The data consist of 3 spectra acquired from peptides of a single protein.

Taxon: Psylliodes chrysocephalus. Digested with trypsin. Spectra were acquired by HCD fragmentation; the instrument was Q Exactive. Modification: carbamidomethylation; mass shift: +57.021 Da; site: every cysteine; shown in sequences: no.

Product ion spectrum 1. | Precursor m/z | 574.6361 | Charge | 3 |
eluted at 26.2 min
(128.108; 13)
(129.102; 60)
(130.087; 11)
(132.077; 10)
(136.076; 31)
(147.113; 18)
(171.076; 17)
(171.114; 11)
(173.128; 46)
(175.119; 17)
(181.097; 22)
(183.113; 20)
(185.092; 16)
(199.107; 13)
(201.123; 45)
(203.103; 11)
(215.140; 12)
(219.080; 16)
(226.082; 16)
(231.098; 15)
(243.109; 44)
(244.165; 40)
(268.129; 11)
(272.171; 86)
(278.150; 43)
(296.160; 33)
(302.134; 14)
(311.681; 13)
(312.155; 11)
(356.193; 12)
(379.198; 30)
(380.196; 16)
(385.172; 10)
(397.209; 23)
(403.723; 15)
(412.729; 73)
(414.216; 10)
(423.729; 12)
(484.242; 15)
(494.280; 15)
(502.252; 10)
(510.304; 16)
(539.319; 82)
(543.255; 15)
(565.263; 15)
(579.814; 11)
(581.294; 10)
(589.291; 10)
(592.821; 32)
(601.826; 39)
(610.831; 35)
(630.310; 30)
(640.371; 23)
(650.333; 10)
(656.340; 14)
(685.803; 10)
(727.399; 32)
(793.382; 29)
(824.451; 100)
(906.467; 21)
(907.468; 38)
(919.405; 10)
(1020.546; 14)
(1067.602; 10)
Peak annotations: 147.113 y1 +K, 244.165 y2 +P, 539.319 y5 +PPT, 640.371 y6 +T, 727.399 y7 +S, 824.451 y8 +P, 412.729 y8++, 610.831 y12++, 201.123 b2 +VT, 502.252 b5 +EAT, 129.102 y1-H2O, 130.087 y1-NH3, 311.681 y6-H2O++, 403.723 y8-H2O++, 601.826 y12-H2O++, 183.113 b2-H2O, 312.155 b3-H2O, 484.242 b5-H2O, 581.294 b6-H2O, 173.128 a2, 171.114 internal TP-CO, 181.097 internal TP-H2O, 185.092 internal PS, 199.107 internal TP, 203.103 internal TT, 231.098 internal TE, 278.150 internal TPP-H2O, 296.160 internal TPP, 302.134 internal TEA, 397.209 internal TPPT
Candidate: VTEATPPTTPSTPPTPK (prob. 99%)

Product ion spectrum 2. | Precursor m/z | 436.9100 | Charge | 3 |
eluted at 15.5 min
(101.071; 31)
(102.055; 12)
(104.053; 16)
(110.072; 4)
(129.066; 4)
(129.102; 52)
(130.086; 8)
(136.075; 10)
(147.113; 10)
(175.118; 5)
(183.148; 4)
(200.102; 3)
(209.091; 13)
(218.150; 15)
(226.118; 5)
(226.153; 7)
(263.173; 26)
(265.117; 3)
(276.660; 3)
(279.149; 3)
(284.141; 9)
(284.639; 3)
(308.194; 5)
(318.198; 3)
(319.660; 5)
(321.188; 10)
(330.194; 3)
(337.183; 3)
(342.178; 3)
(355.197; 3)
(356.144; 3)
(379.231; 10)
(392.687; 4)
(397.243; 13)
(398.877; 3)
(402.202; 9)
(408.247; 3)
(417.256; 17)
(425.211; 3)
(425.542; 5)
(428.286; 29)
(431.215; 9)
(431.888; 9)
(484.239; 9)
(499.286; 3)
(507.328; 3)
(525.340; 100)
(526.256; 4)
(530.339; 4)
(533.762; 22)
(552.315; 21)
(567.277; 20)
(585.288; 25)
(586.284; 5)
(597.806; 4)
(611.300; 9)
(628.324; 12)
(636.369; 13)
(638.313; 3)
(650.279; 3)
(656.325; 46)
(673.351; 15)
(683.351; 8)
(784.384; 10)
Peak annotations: 147.113 y1 +K, 218.150 y2 +A, 428.286 y4 +PI, 525.340 y5 +P, 263.173 y5++, 226.153 b2 +KP, 355.197 b3 +E, 484.239 b4 +E, 585.288 b5 +T, 656.325 b6 +A, 784.384 b7 +Q, 129.102 y1-H2O, 130.086 y1-NH3, 636.369 y6-NH3, 337.183 b3-H2O, 567.277 b5-H2O, 284.141 b5-H2O++, 638.313 b6-H2O, 319.660 b6-H2O++, 200.102 internal AQ, 226.118 internal QP, 308.194 internal PPI, 356.144 internal PEE, 379.231 internal PPIA, 101.071 immonium Q, 102.055 immonium E
Candidate: KPEETAQPPIAK (prob. 99%)

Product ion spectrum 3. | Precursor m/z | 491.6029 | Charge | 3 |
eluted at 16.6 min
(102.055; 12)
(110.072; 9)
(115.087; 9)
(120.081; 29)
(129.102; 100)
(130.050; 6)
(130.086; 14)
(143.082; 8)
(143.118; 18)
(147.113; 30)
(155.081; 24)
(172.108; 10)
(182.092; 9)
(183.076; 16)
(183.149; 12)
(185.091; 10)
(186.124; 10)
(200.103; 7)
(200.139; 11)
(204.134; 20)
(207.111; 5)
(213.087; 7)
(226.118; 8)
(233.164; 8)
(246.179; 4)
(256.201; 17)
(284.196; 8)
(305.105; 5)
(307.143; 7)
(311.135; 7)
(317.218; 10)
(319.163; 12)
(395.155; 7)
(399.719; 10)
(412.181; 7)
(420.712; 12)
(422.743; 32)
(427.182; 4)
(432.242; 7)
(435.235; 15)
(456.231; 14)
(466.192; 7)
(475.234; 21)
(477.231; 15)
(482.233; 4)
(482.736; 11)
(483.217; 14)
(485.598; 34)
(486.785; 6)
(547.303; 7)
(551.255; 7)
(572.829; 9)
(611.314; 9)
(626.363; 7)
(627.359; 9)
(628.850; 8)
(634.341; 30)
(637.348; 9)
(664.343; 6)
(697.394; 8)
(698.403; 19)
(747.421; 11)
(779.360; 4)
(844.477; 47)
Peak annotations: 147.113 y1 +K, 246.179 y2 +V, 317.218 y3 +A, 547.303 y5 +TE, 634.341 y6 +S, 747.421 y7 +L, 844.477 y8 +P, 422.743 y8++, 486.785 y9++ +K, 572.829 y11++ +TA, 637.348 y12++ +E, 200.103 b2 +QA, 129.102 y1-H2O, 130.086 y1-NH3, 628.850 y12-NH3++, 182.092 b2-H2O, 183.076 b2-NH3, 311.135 b3-H2O, 412.181 b4-H2O, 483.217 b5-H2O, 611.314 b6-H2O, 172.108 a2, 485.598 p-H2O+++, 102.055 immonium E
Candidate: QAETAKPLSTEAVK (prob. 99%)

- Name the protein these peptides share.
  Glycogenin (PSYICH_LOCUS4187, A0A9P0CGW5).

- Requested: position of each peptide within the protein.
  QAETAKPLSTEAVK (823-836), KPEETAQPPIAK (900-911), VTEATPPTTPSTPPTPK (912-928).

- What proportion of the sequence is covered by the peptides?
  Sequence coverage: 43/969 residues, 4%.